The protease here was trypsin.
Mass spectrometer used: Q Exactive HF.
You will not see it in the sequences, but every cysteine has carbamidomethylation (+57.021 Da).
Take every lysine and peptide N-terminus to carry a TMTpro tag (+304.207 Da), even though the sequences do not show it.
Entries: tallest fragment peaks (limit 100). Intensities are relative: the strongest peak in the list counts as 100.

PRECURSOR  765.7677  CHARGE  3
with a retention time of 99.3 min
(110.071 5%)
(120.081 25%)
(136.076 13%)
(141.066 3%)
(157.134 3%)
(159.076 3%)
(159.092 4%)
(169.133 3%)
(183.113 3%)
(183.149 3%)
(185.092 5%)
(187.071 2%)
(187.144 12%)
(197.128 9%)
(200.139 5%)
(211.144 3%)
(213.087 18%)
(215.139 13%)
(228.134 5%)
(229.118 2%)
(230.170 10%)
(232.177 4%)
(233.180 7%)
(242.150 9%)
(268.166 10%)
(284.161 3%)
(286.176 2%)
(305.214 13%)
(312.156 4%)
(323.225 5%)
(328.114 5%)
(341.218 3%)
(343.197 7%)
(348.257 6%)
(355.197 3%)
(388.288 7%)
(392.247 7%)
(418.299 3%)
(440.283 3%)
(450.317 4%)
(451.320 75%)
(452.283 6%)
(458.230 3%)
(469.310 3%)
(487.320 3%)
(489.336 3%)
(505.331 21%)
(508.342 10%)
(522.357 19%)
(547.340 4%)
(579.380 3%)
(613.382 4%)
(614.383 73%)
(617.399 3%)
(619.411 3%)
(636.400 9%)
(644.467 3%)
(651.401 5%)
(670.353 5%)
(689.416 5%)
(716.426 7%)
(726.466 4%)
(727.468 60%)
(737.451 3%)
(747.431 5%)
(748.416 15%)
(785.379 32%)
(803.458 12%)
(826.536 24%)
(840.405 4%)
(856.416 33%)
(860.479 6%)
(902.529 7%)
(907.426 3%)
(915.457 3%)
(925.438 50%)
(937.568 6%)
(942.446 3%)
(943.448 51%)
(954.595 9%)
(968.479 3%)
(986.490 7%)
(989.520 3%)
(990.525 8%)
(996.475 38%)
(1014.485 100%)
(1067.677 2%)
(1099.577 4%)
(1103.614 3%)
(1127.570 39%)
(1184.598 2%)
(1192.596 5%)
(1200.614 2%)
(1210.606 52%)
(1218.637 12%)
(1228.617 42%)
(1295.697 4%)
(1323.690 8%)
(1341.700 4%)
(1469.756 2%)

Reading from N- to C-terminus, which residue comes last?
It is lysine (K).

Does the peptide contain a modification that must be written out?
Yes. The peptide carries the following: dioxidation on W2.

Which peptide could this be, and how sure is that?
FW[Dioxidation]DASAITLQVLYK, probability 90%

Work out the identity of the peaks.
1014.485 b_6, 451.320 y_1, 614.383 y_2, 727.468 y_3, 1210.606 b_8-H2O, 943.448 b_5, 925.438 b_5-H2O, 1228.617 b_8, 1127.570 b_7, 996.475 b_6-H2O, 856.416 b_4, 785.379 b_3, 120.081 immonium F, 826.536 y_4, 215.139 int(IT), 136.076 immonium Y, 305.214 tag ion, 187.144 int(IT-CO), 268.166 int(AIT-H2O), 242.150 int(LQ), 954.595 y_5, 197.128 int(IT-H2O), 1323.690 b_9-H2O, 986.490 a_6, 343.197 int(TLQ), 452.283 b_1, 937.568 y_5-NH3, 228.134 int(QV), 670.353 b_2, 200.139 int(QV-CO), 159.092 immonium W, 1099.577 a_7, 1341.700 b_9, 341.218 int(LQV), 141.066 int(AS-H2O), 159.076 int(AS), 915.457 a_5, 286.176 int(AIT), 1200.614 a_8, 1067.677 y_6, 1469.756 b_10, 187.071 int(DA)

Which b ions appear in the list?
b1, b2, b3, b4, b5, b6, b7, b8, b9 and b10.

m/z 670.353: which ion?
m/z 670.353 is identified as b_2, representing the first 2 residues (FW), charge 1+.